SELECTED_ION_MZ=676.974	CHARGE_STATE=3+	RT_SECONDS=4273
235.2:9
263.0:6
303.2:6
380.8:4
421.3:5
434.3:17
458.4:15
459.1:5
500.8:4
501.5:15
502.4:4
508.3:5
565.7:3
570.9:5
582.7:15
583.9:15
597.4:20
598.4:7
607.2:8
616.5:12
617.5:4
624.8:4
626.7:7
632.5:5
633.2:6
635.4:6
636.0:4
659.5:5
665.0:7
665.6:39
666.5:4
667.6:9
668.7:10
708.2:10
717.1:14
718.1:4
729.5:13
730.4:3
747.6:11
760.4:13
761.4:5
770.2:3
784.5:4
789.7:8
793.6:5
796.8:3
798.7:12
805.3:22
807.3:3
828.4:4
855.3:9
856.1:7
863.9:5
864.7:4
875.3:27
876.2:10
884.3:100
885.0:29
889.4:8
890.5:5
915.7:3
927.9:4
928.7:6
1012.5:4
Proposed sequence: DFGTDYAKLEEYYMQR (secure, 99%)
Calculated mass: 2027.8935 Da; Intensity explained: 46%; Cleavages seen: 10 of 15
Peaks accounted for:
m/z 235.2: a2
m/z 303.2: y2
m/z 421.3: b4
m/z 434.3: y3
m/z 597.4: y4
m/z 598.4: y4 isotope
m/z 635.4: b11++
m/z 665.6: y10++
m/z 717.1: b12++
m/z 747.6: y11++
m/z 760.4: y5
m/z 761.4: y5 isotope
m/z 798.7: b13++
m/z 805.3: y12++
m/z 884.3: y14++
m/z 889.4: y6
m/z 890.5: y6 isotope
m/z 927.9: b15++

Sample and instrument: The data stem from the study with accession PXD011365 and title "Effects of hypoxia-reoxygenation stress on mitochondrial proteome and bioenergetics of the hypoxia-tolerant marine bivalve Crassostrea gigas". Organism(s): Magallana gigas. Sample conditions: material: gill mitochondria. Digestion was done with trypsin. MS2 fragmentation method: CID. Fragment masses are of low resolution, good to about 0.5 m/z.